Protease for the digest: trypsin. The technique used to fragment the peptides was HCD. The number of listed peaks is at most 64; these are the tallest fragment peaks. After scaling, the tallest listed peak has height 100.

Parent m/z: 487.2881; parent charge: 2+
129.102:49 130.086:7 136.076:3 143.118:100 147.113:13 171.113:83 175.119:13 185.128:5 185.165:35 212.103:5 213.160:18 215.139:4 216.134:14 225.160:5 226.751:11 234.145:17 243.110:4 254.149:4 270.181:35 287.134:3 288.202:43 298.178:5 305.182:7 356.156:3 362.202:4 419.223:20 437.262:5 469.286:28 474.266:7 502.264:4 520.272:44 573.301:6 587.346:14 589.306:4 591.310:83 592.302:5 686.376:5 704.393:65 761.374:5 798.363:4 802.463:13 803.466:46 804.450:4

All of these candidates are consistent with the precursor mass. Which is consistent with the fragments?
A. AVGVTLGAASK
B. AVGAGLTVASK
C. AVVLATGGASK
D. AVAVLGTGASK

C
Matched b and y ion counts: 5 for A, 5 for B, 11 for C and 7 for D.

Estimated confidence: 99%
Peak labels: 147.113 y1, 234.145 y2, 305.182 y3, 362.202 y4, 419.223 y5, 520.272 y6, 591.310 y7, 704.393 y8, 803.466 y9, 171.113 b2, 270.181 b3, 129.102 y1-H2O, 130.086 y1-NH3, 216.134 y2-H2O, 502.264 y6-H2O, 573.301 y7-H2O, 686.376 y8-H2O, 143.118 a2, 185.128 internal-LA, 185.165 internal-VL-CO, 213.160 internal-VL, 287.134 internal-ATGG